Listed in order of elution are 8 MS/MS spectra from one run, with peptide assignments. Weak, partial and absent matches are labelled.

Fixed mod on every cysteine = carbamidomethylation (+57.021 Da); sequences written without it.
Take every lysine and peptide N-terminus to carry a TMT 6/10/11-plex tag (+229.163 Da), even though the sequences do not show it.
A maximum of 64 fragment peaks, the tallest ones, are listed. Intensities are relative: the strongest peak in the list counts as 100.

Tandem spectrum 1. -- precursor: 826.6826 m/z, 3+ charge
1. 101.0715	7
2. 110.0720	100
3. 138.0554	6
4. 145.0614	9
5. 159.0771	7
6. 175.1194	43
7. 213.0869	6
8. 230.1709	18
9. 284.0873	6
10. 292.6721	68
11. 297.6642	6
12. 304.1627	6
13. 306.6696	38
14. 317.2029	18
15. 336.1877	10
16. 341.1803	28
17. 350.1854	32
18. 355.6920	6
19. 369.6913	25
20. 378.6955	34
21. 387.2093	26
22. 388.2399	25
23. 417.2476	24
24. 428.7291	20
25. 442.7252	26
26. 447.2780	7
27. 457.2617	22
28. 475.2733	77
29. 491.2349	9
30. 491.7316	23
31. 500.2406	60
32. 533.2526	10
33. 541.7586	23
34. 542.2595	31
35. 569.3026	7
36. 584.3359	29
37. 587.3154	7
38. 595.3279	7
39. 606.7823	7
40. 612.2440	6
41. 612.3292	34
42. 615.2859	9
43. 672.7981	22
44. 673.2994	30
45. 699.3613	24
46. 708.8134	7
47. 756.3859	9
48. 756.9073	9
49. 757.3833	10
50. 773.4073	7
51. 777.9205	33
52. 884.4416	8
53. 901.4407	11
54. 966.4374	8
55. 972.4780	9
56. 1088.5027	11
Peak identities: y1+ +R 175.12 | y2+ +E 304.16 | y3+ +L 417.25 | b1+ +S 317.20 | b2+ +A 388.24 | b3+ +S 475.27 | b4+ +H 612.33 | b4++ 306.67 | b5+ +S 699.36 | b5++ 350.19 | b6+ +G 756.39 | b6++ 378.70 | b7+ +Q 884.44 | b7++ 442.73 | b8++ +D 500.24 | b10++ +TE 615.29 | b11++ +D 672.80 | y5-H3PO4+ 587.32 | b3-H2O+ 457.26 | b4-H2O++ 297.66 | b5-H2O++ 341.18 | b6-H2O++ 369.69 | b8-H2O++ 491.23 | b8-NH3++ 491.73 | b9-H2O++ 541.76 | a3+ 447.28 | a4+ 584.34 | int. SG 145.06 | int. AS 159.08 | imm(Q) 101.07 | imm(H) 110.07 | intact tag 230.17 | b9-H2O++ M+1 542.26 | b11++ M+1 673.30
Shortlist:
- SASHSGQDTEDAGSSM(ox)ST(ph)LER: 0.40
- SASHSGQDTEDAGSSM(ox)S(ph)TLER: 0.30
- SASHSGQDTEDAGS(ph)SM(ox)STLER: 0.15
- SASHSGQDTEDAGSS(ph)M(ox)STLER: 0.10

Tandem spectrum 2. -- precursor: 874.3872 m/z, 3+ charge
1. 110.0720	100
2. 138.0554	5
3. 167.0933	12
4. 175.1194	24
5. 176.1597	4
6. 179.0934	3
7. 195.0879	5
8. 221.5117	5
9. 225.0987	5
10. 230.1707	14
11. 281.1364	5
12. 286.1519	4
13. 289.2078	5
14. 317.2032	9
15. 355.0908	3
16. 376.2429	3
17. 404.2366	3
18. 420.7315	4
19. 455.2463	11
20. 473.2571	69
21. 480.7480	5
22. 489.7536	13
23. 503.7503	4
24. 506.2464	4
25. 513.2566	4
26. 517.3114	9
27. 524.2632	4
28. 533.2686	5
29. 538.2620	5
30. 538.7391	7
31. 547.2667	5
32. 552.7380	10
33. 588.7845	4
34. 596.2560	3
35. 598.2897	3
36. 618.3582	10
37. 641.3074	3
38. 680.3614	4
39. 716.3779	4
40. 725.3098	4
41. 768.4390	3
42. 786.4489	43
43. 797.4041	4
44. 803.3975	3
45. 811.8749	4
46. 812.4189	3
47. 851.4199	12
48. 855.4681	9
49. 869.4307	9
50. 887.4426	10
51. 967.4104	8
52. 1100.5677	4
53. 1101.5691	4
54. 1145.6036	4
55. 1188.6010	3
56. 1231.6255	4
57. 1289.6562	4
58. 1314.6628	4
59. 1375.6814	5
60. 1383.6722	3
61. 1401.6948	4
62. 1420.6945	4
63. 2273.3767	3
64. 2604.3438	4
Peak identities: y1+ +R 175.12 | y4+ +TLQ 517.31 | y5+ +T 618.36 | y7+ +PA 786.45 | b1+ +S 317.20 | b2+ +S 404.24 | b5+ +S(ph)PG 725.31 | b9+ 967.41 | b10++ +H 552.74 | b11++ +S 596.26 | y2-NH3+ 286.15 | y7-H2O+ 768.44 | y8-H3PO4+ 855.47 | y12-H3PO4+ 1231.63 | b3-H3PO4+ 473.26 | b8-H3PO4+ 812.42 | b9-H3PO4+ 869.43 | b10-H3PO4++ 503.75 | b11-H3PO4++ 547.27 | b13-H3PO4++ 641.31 | a1+ 289.21 | a2+ 376.24 | int. GH-CO 167.09 | int. GH 195.09 | int. HS 225.10 | imm(H) 110.07 | intact tag 230.17
Shortlist:
- SSS(ph)PGAGGGHSTSTSTS(ph)PATTLQR: 0.95

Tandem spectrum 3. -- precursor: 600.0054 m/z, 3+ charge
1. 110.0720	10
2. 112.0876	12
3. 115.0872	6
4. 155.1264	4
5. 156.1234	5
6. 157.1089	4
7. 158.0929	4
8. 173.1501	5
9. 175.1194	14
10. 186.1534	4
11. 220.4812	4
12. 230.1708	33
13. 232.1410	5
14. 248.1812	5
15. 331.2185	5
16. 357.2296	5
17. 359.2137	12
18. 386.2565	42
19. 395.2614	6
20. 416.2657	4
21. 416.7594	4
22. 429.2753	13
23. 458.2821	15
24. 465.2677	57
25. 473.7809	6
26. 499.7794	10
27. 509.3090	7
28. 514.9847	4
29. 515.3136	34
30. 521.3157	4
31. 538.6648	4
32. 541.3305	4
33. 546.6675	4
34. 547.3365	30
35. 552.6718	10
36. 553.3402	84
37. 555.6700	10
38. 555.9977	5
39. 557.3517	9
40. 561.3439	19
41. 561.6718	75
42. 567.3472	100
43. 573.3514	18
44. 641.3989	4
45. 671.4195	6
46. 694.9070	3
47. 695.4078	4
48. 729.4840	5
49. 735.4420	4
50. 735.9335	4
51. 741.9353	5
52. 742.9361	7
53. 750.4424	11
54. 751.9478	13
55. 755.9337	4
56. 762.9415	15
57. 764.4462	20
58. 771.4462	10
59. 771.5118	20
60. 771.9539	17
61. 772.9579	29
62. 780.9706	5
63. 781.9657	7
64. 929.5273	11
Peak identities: y1+ +R 175.12 | y2+ +G 232.14 | b1+ +E 359.21 | b2+ +V 458.28 | b3+ +V 557.35 | b4++ +R 357.23 | b6+ +TD 929.53 | b6++ 465.27 | y1-H2O+ 157.11 | y1-NH3+ 158.09 | y5-H3PO4+ 771.51 | y5-H3PO4++ 386.26 | y10-H3PO4++ 671.42 | b7-H3PO4++ 499.78 | a1+ 331.22 | parent-H3PO4+++ 567.35 | imm(R-NH3) 112.09 | intact tag 230.17
Shortlist:
- EVVRTDS(ph)LKGR: 0.99
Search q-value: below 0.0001

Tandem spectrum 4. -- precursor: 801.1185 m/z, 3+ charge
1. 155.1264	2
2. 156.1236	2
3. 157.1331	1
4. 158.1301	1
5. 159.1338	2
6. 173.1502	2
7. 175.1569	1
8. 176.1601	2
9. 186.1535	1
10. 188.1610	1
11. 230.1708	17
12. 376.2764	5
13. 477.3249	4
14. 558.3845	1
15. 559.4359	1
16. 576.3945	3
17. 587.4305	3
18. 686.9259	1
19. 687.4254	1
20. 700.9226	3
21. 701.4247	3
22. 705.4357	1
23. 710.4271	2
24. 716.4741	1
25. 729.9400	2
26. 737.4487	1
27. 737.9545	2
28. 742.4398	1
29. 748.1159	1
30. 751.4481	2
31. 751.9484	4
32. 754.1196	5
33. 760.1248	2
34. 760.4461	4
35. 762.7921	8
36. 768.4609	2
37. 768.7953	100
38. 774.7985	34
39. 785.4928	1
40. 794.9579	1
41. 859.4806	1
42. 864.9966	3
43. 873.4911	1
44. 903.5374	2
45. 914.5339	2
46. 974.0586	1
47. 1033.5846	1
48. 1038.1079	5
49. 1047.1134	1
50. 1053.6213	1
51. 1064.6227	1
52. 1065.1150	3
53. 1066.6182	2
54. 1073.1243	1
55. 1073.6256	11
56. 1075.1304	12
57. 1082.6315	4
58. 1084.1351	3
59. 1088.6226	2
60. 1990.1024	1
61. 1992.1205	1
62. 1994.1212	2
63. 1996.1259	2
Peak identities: y1+ +K 376.28 | y2+ +T 477.32 | y3+ +V 576.39 | y4+ +E 705.44 | y6+ +TP 903.54 | b1+ +K 587.43 | b2+ +E 716.47 | y3-H2O+ 558.38 | y4-H2O+ 687.43 | b3-H3PO4+ 785.49 | b6-H3PO4++ 700.92 | b7-H3PO4++ 751.45 | a1+ 559.44 | parent-H3PO4+++ 768.46 | intact tag 230.17 | b6-H3PO4++ M+1 701.42
Shortlist:
- KES(ph)KEETPEVTK: 0.90
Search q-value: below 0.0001

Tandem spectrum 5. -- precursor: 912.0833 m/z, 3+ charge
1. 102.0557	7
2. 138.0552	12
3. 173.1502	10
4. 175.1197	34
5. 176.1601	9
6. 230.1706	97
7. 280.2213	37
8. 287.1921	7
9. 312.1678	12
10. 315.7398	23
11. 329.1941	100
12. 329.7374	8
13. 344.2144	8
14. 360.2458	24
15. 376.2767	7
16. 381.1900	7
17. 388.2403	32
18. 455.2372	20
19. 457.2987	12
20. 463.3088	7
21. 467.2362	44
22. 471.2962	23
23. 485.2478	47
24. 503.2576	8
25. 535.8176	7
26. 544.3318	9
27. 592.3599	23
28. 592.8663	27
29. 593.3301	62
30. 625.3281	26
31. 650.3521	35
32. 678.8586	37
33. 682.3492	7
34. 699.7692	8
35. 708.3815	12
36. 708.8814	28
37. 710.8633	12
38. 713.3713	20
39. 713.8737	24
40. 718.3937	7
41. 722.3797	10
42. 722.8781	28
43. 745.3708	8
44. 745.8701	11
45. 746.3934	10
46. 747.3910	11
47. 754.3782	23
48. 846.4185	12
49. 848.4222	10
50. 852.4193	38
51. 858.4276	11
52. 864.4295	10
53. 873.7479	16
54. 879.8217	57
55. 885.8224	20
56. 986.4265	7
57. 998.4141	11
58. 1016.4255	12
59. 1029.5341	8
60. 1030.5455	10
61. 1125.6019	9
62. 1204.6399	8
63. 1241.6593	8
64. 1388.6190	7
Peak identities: y1+ +R 175.12 | y3+ +PG 329.19 | b2++ +KA 329.74 | b7++ 625.33 | b8++ +N 682.35 | b9++ +G 710.86 | b10++ +S 754.38 | y3-NH3+ 312.17 | y5-H3PO4+ 485.25 | y10-H3PO4+ 1016.43 | b10-H2O++ 745.37 | b10-NH3++ 745.87 | imm(E) 102.06 | intact tag 230.17
Shortlist:
- KAM(ox)AEEDNGSIGEETDSS(ph)PGR: 0.70
- KAM(ox)AEEDNGSIGEETDS(ph)SPGR: 0.10
- KAM(ox)AEEDNGSIGEET(ph)DSSPGR: 0.10

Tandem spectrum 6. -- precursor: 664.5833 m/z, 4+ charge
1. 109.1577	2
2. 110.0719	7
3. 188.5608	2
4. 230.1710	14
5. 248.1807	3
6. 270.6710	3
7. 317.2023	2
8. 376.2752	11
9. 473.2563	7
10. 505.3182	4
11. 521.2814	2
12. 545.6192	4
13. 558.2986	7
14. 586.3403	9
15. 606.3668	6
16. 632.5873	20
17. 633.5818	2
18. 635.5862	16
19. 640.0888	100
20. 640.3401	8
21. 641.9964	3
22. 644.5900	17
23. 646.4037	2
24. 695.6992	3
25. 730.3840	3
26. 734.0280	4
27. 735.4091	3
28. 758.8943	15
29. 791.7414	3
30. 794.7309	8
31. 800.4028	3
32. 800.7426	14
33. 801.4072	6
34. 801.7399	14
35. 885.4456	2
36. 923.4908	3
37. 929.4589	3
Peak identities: y1+ +K 376.28 | y2+ +E 505.32 | y3+ +T 606.37 | y4+ +E 735.41 | y6+ +ST 923.49 | y11++ 730.38 | y12++ +G 758.89 | y13+++ +R 558.30 | y17+++ 695.70 | b1+ +S 317.20 | y15-NH3++ 929.46 | b3-H3PO4+ 473.26 | b4-H3PO4+ 586.34 | b7-H3PO4+ 885.45 | b8-H3PO4++ 521.28 | b13-H2O++ 800.40 | parent-H3PO4++++ 640.09 | intact tag 230.17 | parent-H3PO4++++ M+1 640.34
Shortlist:
- SSS(ph)LPSDRGPPARDSTETEK: 0.50
- SS(ph)SLPSDRGPPARDSTETEK: 0.40
- SSSLPS(ph)DRGPPARDSTETEK: 0.05

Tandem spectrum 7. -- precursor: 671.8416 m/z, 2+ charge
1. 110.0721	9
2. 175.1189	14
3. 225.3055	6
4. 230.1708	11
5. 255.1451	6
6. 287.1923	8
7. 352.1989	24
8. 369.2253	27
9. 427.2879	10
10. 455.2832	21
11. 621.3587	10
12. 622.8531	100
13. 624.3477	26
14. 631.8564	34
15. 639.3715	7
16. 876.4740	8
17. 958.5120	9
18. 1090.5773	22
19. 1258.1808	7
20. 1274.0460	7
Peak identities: y1+ +R 175.12 | y3+ +PP 369.23 | y6+ +PSA 624.35 | b1+ +G 287.19 | b3+ +PA 455.28 | y2-NH3+ 255.15 | y3-NH3+ 352.20 | y10-H3PO4+ 958.51 | b5-H3PO4+ 621.36 | b8-H3PO4+ 876.47 | a3+ 427.29 | parent-H3PO4++ 622.85 | intact tag 230.17
Shortlist:
- GPAPS(ph)PSAPPR: 0.99
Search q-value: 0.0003

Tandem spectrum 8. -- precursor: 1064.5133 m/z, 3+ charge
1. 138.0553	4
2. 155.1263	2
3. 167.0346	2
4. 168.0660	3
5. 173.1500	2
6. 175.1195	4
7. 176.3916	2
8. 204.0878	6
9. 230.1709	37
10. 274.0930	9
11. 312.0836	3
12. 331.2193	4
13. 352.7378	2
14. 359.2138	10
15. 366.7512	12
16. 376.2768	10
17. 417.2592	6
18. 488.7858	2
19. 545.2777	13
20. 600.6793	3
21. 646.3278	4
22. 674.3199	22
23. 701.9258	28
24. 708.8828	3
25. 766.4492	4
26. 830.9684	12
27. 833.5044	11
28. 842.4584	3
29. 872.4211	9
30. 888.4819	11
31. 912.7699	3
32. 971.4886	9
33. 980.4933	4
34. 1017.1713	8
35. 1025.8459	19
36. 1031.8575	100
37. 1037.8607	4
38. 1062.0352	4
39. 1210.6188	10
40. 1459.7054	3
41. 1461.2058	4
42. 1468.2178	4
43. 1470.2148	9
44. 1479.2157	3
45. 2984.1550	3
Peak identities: y1+ +K 376.28 | y4++ +TAR 352.74 | y5+ +E 833.50 | y5++ 417.26 | y8++ +PKD 701.93 | y9++ +E 766.45 | y10++ +E 830.97 | y11++ +D 888.48 | b1+ +E 359.21 | b3+ +GE 545.28 | b4+ +E 674.32 | b6+ +PT 872.42 | b7+ +V 971.49 | y14-H3PO4++ 1062.04 | y17-H3PO4++ 1210.62 | a1+ 331.22 | a4+ 646.33 | parent-H3PO4+++ 1031.86 | intact tag 230.17
Shortlist:
- EGEEPTVYS(ph)DDEEPKDETARK: 0.99

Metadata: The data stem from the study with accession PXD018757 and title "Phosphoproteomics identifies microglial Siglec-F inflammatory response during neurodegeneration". Species of origin: Mus musculus. Phosphoproteomics of mouse models of neurodegeneration (CK-p25, 5XFAD, Tau P301S) in hippocampus and cortex, compared with wild-type or control mice. TMT-multiplexed peptides were enriched for phosphotyrosine, MAPK/CDK substrate motifs or global phosphopeptides. Sample conditions: method: TMT labelled, phosphopeptide enrichment, LC-MS/MS. Enzymatic digestion was performed using trypsin. Peptide fragmentation: HCD.